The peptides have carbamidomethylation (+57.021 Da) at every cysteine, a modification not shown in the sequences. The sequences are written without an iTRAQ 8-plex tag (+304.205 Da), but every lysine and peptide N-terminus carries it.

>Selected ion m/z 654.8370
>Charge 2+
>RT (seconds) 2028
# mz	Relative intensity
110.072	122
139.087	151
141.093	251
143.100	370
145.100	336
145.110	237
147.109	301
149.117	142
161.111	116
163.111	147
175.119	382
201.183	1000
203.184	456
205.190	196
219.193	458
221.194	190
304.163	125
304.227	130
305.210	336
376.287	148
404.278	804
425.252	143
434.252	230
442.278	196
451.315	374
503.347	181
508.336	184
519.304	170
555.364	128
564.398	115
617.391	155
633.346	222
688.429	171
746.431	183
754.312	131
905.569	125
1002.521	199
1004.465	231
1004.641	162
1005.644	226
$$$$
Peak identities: y1 +R at 175.119; y4 +PGL at 442.278; y5 +L at 555.364; b3 +CCE at 754.312; y4-NH3 at 425.252
Candidate: CCELPGLR (fairly confident)
Modifications: only the fixed ones | Molecular formula: C47[13C]7H93N16[15N]O16S2 | Theoretical neutral mass: 1307.6633 Da | Precursor mass error: -2.9 ppm | Bonds covered: 3 of 7 | Protein's organism: Homo sapiens | Observed mass: 1307.659 Da

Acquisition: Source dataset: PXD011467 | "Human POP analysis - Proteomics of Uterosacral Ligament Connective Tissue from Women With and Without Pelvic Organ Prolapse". Organism(s): Homo sapiens. Experimental condition: material: uterosacral ligament connective tissue. Digestion was done with trypsin. Instrument of acquisition: Q Exactive.